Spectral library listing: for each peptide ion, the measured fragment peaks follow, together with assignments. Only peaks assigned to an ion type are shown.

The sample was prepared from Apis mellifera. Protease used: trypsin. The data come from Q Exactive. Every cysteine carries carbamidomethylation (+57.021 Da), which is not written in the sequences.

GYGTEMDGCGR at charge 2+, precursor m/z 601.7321
Mz=136.076, h=70, id=imm(Y)
Mz=159.076, h=10, id=int(GT)
Mz=175.119, h=16, id=y1
Mz=193.097, h=93, id=a2
Mz=203.103, h=5, id=int(TE-CO)
Mz=213.087, h=3, id=int(TE-H2O)
Mz=221.092, h=24, id=b2
Mz=231.096, h=5, id=int(TE)
Mz=232.140, h=8, id=y2
Mz=361.149, h=5, id=b4-H2O
Mz=392.169, h=5, id=y3
Mz=432.162, h=6, id=y4-NH3
Mz=449.192, h=100, id=y4
Mz=490.192, h=4, id=b5-H2O
Mz=547.194, h=4, id=y5-NH3
Mz=564.219, h=52, id=y5
Mz=695.259, h=92, id=y6
Mz=806.290, h=17, id=y7-H2O
Mz=824.302, h=62, id=y7
Mz=925.350, h=23, id=y8
Mz=964.362, h=34, id=y9-H2O
Mz=982.371, h=89, id=y9
Reliability: 0.99

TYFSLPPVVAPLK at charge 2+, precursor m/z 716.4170
Mz=120.081, h=24, id=imm(F)
Mz=129.102, h=19, id=y1-H2O
Mz=130.086, h=6, id=y1-NH3
Mz=136.076, h=37, id=imm(Y)
Mz=147.113, h=21, id=y1
Mz=169.096, h=3, id=int(AP)
Mz=169.133, h=13, id=int(PV-CO)
Mz=173.129, h=3, id=int(SL-CO)
Mz=183.149, h=19, id=int(LP-CO)
Mz=197.128, h=18, id=int(PV)
Mz=201.123, h=3, id=int(SL)
Mz=211.144, h=17, id=int(LP)
Mz=235.107, h=4, id=int(FS)
Mz=237.123, h=64, id=a2
Mz=260.194, h=5, id=y2
Mz=265.117, h=21, id=b2
Mz=268.164, h=4, id=int(VAP)
Mz=294.182, h=7, id=int(PPV)
Mz=357.248, h=16, id=y3
Mz=367.231, h=3, id=int(PVVA)
Mz=393.250, h=12, id=int(PPVV)
Mz=410.767, h=5, id=y8++
Mz=428.285, h=8, id=y4
Mz=464.287, h=32, id=int(PPVVA)
Mz=481.208, h=6, id=b4-H2O
Mz=723.486, h=5, id=y7
Mz=820.530, h=100, id=y8
Reliability: 0.99

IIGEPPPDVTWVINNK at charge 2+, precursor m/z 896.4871
Mz=129.102, h=20, id=y1-H2O
Mz=147.113, h=12, id=y1
Mz=199.180, h=50, id=a2
Mz=227.174, h=24, id=b2
Mz=261.156, h=7, id=y2
Mz=284.197, h=16, id=b3
Mz=300.156, h=5, id=int(IGE)
Mz=310.139, h=7, id=int(PPD)
Mz=375.194, h=5, id=y3
Mz=407.191, h=6, id=int(PPPD)
Mz=488.280, h=6, id=y4
Mz=506.258, h=8, id=int(PPPDV)
Mz=690.360, h=10, id=y12++
Mz=874.461, h=9, id=y7
Mz=1185.604, h=27, id=y10
Mz=1282.669, h=100, id=y11
Mz=1379.743, h=46, id=y12
Reliability: 0.99

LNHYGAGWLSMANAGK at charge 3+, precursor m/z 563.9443
Mz=110.072, h=21, id=imm(H)
Mz=129.066, h=5, id=int(GA)
Mz=129.103, h=18, id=y1-H2O
Mz=130.086, h=6, id=y1-NH3
Mz=136.076, h=20, id=imm(Y)
Mz=147.113, h=10, id=y1
Mz=159.091, h=44, id=imm(W)
Mz=183.113, h=11, id=int(LS-H2O)
Mz=186.087, h=8, id=int(AN)
Mz=186.123, h=5, id=y2-H2O
Mz=191.085, h=10, id=int(SM-CO)
Mz=200.139, h=11, id=a2
Mz=201.123, h=9, id=int(LS)
Mz=204.134, h=15, id=y2
Mz=210.124, h=5, id=b2-H2O
Mz=219.079, h=7, id=int(SM)
Mz=252.109, h=5, id=int(NH)
Mz=275.171, h=22, id=y3
Mz=347.182, h=5, id=b3-H2O
Mz=365.191, h=19, id=b3
Mz=372.187, h=7, id=y4-NH3
Mz=389.213, h=16, id=y4
Mz=443.226, h=5, id=y5-NH3
Mz=460.251, h=44, id=y5
Mz=585.269, h=3, id=b5
Mz=591.294, h=30, id=y6
Mz=656.312, h=11, id=b6
Mz=678.322, h=100, id=y7
Mz=685.338, h=4, id=a7
Mz=696.310, h=4, id=b7-NH3
Mz=713.332, h=27, id=b7
Mz=791.405, h=17, id=y8
Reliability: 0.99

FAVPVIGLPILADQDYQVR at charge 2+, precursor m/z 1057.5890
Mz=120.081, h=4, id=imm(F)
Mz=169.133, h=13, id=int(VP-CO)
Mz=175.119, h=2, id=y1
Mz=183.149, h=2, id=int(LP-CO)
Mz=191.118, h=3, id=a2
Mz=197.128, h=15, id=int(VP)
Mz=211.144, h=2, id=int(LP)
Mz=219.113, h=8, id=b2
Mz=268.165, h=2, id=int(AVP)
Mz=310.212, h=8, id=int(PVI)
Mz=318.181, h=3, id=b3
Mz=367.233, h=15, id=int(AVPV)
Mz=415.235, h=4, id=b4
Mz=480.318, h=6, id=int(PVIGL)
Mz=514.302, h=2, id=b5
Mz=565.307, h=11, id=y4
Mz=627.386, h=2, id=b6
Mz=808.394, h=15, id=y6
Mz=923.420, h=5, id=y7
Mz=994.458, h=9, id=y8
Mz=1107.540, h=7, id=y9
Mz=1300.657, h=3, id=y11-NH3
Mz=1317.678, h=100, id=y11
Mz=1430.755, h=4, id=y12
Mz=1487.784, h=34, id=y13
Mz=1600.869, h=11, id=y14
Mz=1796.997, h=5, id=y16
Reliability: 0.99